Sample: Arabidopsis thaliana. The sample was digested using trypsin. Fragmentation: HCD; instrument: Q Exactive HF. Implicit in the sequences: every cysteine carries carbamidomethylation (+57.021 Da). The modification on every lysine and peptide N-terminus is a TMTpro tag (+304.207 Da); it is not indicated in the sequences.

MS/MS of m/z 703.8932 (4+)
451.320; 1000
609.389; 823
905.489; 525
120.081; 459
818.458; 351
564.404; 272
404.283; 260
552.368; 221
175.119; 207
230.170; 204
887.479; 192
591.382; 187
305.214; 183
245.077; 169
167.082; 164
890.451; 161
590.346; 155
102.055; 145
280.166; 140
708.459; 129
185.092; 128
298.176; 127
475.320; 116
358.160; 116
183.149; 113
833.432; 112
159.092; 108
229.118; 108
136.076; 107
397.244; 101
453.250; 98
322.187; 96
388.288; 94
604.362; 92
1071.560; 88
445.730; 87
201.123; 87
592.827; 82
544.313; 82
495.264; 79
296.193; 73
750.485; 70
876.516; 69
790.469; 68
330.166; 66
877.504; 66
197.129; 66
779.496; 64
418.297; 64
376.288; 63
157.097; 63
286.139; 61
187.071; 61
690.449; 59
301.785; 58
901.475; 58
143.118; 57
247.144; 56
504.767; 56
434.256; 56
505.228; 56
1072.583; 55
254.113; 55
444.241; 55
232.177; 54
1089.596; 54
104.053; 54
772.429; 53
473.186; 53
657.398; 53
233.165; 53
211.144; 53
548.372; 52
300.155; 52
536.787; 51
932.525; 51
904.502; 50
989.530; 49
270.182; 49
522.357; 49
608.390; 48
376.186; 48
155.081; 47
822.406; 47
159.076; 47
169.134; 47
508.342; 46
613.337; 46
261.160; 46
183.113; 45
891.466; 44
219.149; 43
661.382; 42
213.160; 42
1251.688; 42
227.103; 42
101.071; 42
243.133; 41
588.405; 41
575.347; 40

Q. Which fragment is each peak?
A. {"y1+": 451.32, "y2+": 552.37, "y3+": 609.39, "y4+": 708.46, "y5+": 779.50, "b1+": 404.28, "b2+": 475.32, "b3+": 590.35, "b5+": 818.46, "b6+": 905.49, "y3-H2O+": 591.38, "y3-H2O++": 296.19, "y4-H2O+": 690.45, "y6-H2O+": 876.52, "y6-NH3+": 877.50, "y16-NH3++": 989.53, "b6-H2O+": 887.48, "b8-H2O+": 1071.56, "a1+": 376.29, "internal-VG": 157.10, "internal-GT": 159.08, "internal-SP-H2O": 167.08, "internal-LS-H2O": 183.11, "internal-SP": 185.09, "internal-AD": 187.07, "internal-LS": 201.12, "internal-IV": 213.16, "internal-VF-CO": 219.15, "internal-DL": 229.12, "internal-FI-CO": 233.17, "internal-EI": 243.13, "internal-DE": 245.08, "internal-VF": 247.14, "internal-FI": 261.16, "internal-LSP-H2O": 280.17, "internal-DAV": 286.14, "internal-LSP": 298.18, "internal-IDA": 300.16, "internal-IDE": 358.16, "internal-FID": 376.19, "internal-PSIV": 397.24, "internal-DEID": 473.19, "internal-FIDE": 505.23, "internal-PSIVF": 544.31, "internal-PSIVFI": 657.40, "imm. E": 102.06, "imm. F": 120.08, "intact tag": 305.21}

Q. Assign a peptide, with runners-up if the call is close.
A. VADDLSPSIVFIDEIDAVGTK, very strong, 99%